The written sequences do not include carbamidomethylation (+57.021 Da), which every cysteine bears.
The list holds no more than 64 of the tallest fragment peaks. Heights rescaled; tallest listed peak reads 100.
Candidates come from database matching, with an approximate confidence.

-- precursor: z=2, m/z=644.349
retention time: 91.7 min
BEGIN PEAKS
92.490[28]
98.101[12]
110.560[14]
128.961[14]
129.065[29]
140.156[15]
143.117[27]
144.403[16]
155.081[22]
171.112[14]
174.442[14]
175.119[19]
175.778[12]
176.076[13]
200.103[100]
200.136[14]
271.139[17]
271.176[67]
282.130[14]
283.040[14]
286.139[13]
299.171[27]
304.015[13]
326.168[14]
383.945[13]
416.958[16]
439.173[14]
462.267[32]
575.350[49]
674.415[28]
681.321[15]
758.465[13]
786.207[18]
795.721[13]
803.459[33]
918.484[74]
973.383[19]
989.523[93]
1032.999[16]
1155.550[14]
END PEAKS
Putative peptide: AGAVADEVLSSIR, confident, 99%
PTMs: none
Elemental formula: C54H94N16O20
Backbone bonds with an ion: 9 of 12
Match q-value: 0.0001
Residues the ladder does not order: A1-G2, S10-I12
Interpreted peaks: b3+ 200.103, y9+ 989.523, y8+ 918.484, y2-NH3+ 271.176, y5+ 575.350, y7+ 803.459, y4+ 462.267, b2+ 129.065, y6+ 674.415, b4+ 299.171, int AV-CO 143.117, y1+ 175.119, int AV 171.112, int VAD 286.139

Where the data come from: Sampled organism(s): Sparus aurata. Recorded for this sample: material: liver; trial: hypoxia; time: 48 h. The protein sample was treated with trypsin for digestion. Mass spectrometer: Q Exactive.